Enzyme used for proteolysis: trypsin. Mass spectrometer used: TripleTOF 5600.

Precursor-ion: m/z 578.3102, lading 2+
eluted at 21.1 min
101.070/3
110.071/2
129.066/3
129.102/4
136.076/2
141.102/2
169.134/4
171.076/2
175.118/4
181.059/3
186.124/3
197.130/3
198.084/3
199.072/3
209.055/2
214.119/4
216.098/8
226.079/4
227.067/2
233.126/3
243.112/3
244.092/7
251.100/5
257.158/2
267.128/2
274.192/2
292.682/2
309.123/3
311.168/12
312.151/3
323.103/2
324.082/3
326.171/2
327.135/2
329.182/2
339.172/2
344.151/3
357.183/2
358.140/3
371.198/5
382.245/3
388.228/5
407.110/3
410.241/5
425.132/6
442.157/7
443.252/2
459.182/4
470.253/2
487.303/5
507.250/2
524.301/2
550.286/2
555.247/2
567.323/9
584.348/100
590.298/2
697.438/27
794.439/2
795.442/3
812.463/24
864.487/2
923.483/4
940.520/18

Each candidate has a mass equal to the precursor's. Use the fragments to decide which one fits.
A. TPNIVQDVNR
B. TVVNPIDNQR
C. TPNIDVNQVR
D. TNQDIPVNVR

Candidate D: TNQDIPVNVR. b and y ions matched: 2 for A, 1 for B, 2 for C and 12 for D.

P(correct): 0.99
Fragment assignments: 101.07 is Imm-Q | 169.13 is int(PV-28) | 175.12 is y1 | 186.12 is int(VN-28) | 197.13 is int(PV) | 198.08 is b2-18 | 199.07 is b2-17 | 214.12 is int(VN) | 216.10 is b2 | 244.09 is int(QD) | 257.16 is y2-17 | 274.19 is y2 | 292.68 is y5(2+) | 326.17 is int(DIP) | 327.14 is b3-17 | 344.15 is b3 | 371.20 is y3-17 | 388.23 is y3 | 410.24 is int(PVNV) | 442.16 is b4-17 | 459.18 is b4 | 487.30 is y4 | 555.25 is b5-17 | 567.32 is y5-17 | 584.35 is y5 | 697.44 is y6 | 794.44 is y7-18 | 795.44 is y7-17 | 812.46 is y7 | 923.48 is y8-17 | 940.52 is y8